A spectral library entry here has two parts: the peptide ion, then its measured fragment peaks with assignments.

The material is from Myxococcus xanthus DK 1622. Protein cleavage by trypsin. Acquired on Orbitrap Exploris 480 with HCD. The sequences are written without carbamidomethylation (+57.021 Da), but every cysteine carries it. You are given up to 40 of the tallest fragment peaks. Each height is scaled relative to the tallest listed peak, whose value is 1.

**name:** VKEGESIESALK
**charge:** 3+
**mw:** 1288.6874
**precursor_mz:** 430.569
m/z;Int.;Ion
547.308;1.00;y5
546.301;0.61;
659.384;0.45;
418.266;0.37;y4
746.416;0.34;
630.310;0.31;b6
529.298;0.28;y5-H2O
634.299;0.22;
260.197;0.19;y2
361.027;0.14;
612.295;0.13;b6-H2O
595.818;0.13;y11^2+
321.191;0.13;
288.119;0.12;ESA internal
388.230;0.11;
489.280;0.11;
343.016;0.10;
360.028;0.10;
531.241;0.09;
688.401;0.09;
349.199;0.09;
787.467;0.09;
319.122;0.09;
358.203;0.09;
567.293;0.08;
270.108;0.08;ESA-H2O internal
331.237;0.08;y3
559.237;0.07;
743.392;0.07;b7
258.143;0.07;KE internal
728.404;0.07;
296.197;0.06;
349.696;0.06;
641.372;0.06;
586.814;0.05;y11-H2O^2+
541.220;0.05;
385.136;0.05;
729.419;0.05;y7-H2O
342.018;0.05;
528.286;0.05;
Estimated confidence: confident